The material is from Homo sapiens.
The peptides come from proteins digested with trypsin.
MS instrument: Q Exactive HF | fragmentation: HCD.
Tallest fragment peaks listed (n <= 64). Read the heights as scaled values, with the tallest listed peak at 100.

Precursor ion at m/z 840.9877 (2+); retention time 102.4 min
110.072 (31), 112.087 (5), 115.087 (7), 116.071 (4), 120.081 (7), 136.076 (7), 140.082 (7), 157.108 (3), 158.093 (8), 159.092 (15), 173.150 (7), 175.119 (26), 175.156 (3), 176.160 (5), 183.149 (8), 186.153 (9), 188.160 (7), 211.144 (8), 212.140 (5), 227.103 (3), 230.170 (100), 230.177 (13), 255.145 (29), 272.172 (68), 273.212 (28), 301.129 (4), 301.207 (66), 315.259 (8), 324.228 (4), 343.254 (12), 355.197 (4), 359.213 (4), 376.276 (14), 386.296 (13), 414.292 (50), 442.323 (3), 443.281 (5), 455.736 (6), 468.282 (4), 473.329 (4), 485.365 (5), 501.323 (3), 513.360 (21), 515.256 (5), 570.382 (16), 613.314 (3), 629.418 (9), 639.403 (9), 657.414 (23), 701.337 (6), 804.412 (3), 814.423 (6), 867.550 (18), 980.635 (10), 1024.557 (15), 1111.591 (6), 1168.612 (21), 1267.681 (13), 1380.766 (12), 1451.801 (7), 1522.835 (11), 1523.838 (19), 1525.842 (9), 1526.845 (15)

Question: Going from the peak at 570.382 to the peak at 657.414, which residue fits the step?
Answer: The observed gap, 87.032, agrees with the residue mass of serine (S), 87.032.

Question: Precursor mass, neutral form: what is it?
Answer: 1679.961 Da, from (m/z − 1.00728) × 2.

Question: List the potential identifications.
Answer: [TMT6plex]-ALVGSPIIWGGEPR
Posterior probability: 0.99

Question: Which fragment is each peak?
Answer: 112.087 (imm. R-NH3); 157.108 (y1-H2O); 158.093 (y1-NH3); 159.092 (imm. W); 175.119 (y1); 183.149 (int. PI-CO); 211.144 (int. PI); 227.103 (int. EP); 230.170 (intact tag); 255.145 (y2-NH3); 272.172 (y2); 273.212 (a1); 301.129 (int. WGG); 301.207 (b1); 324.228 (int. PII); 355.197 (int. GSPI); 386.296 (a2); 414.292 (b2); 485.365 (a3); 513.360 (b3); 515.256 (y5); 570.382 (b4); 629.418 (a5); 639.403 (b5-H2O); 657.414 (b5); 701.337 (y6); 814.423 (y7); 867.550 (b7); 980.635 (b8); 1024.557 (y9); 1111.591 (y10); 1168.612 (y11); 1267.681 (y12); 1380.766 (y13)

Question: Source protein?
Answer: Acyl-coenzyme A thioesterase 1 (ACOT1, Q86TX2), residues 376 to 389 (not unique: other genes encoding it, 1).

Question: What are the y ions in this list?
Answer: y1, y2, y5, y6, y7, y9, y10, y11, y12 and y13.